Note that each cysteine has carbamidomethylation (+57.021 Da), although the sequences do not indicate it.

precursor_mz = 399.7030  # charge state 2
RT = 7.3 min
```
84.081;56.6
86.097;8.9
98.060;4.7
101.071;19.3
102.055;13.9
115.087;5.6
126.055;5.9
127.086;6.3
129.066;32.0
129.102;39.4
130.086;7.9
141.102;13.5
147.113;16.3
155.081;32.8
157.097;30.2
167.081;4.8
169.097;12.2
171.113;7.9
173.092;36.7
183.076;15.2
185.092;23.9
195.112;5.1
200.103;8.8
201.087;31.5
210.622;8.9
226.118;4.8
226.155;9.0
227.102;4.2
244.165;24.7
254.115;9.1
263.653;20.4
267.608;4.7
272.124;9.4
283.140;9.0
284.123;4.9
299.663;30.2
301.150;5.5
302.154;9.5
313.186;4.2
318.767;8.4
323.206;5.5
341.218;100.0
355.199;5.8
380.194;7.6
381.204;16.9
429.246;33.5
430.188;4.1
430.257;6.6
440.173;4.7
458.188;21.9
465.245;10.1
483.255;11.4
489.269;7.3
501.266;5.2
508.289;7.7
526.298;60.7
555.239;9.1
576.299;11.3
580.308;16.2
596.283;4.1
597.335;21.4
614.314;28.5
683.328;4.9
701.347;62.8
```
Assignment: PSSGEPPK
P(correct): 0.99
Modifications: none
Elemental formula: C34H55N9O13
Calculated monoisotopic mass: 797.3919 Da
Error: -0.6 ppm
Bond coverage: 6 of 7
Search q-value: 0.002
From protein: Microtubule-associated protein tau (MAPT, P10636)
Location: 500-507
Taxon: Homo sapiens
Observed mass: 797.391 Da
Residues the ladder does not order: G4-E5
Ions assigned:
| m/z | ion |
|---|---|
| 84.08 | immonium K-NH3 |
| 102.06 | immonium E |
| 129.10 | y1-H2O |
| 130.09 | y1-NH3 |
| 147.11 | y1 |
| 157.10 | a2 |
| 167.08 | b2-H2O |
| 185.09 | b2 |
| 226.16 | y2-H2O |
| 244.17 | y2 |
| 254.12 | b3-H2O |
| 272.12 | b3 |
| 284.12 | int(GEP) |
| 323.21 | y3-H2O |
| 341.22 | y3 |
| 440.17 | b5-H2O |
| 458.19 | b5 |
| 555.24 | b6 |
| 614.31 | y6 |
| 701.35 | y7 |

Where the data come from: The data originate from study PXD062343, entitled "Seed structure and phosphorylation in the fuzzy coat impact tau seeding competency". The sample was obtained from Homo sapiens. Recorded for this sample: treatment: GSK3 beta kinase. enzyme=trypsin. Mass spectrometer Orbitrap Exploris 480, fragmentation HCD.